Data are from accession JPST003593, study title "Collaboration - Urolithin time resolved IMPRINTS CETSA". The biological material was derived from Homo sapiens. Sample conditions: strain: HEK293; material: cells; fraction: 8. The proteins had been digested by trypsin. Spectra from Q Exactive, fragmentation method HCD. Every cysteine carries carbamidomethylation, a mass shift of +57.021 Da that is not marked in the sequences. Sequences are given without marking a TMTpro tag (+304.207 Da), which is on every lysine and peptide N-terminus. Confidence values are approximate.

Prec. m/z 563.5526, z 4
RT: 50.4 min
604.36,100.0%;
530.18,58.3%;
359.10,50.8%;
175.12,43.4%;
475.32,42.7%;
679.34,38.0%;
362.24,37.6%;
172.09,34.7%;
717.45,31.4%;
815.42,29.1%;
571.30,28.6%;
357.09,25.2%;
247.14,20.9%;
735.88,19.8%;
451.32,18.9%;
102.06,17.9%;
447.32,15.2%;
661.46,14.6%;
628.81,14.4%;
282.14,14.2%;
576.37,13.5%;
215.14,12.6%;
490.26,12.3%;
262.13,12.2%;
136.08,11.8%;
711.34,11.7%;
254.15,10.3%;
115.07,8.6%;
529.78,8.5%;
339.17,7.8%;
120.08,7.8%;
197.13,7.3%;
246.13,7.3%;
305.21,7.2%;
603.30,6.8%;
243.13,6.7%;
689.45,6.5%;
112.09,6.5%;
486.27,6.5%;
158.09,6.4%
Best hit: GIEILTDM(ox)SRPVELSDR (confident, 99%)
PTMs: oxidation on M8 | Formula: C89[13C]7H164N24[15N]2O33S | Calculated mass: 2250.1850 Da | Share of listed intensity explained: 60% | Bond coverage: 11 of 16 | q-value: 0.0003 | Species: Homo sapiens | Order not fixed by the main ion series: T6-D7, P11-E13, L14-D16
Fragment ions: 175.12 [y1], 490.26 [y4], 815.42 [y7], 486.27 [y8++], 529.78 [y9++], 603.30 [y10++], 711.34 [y12++], 362.24 [b1], 475.32 [b2], 604.36 [b3], 717.45 [b4], 158.09 [y1-NH3], 571.30 [y10-CH4SO++], 679.34 [y12-CH4SO++], 447.32 [a2], 576.37 [a3], 689.45 [a4], 197.13 [int. PV], 215.14 [int. LT], 243.13 [int. IE], 102.06 [imm. E], 112.09 [imm. R-NH3], 305.21 [cleaved tag]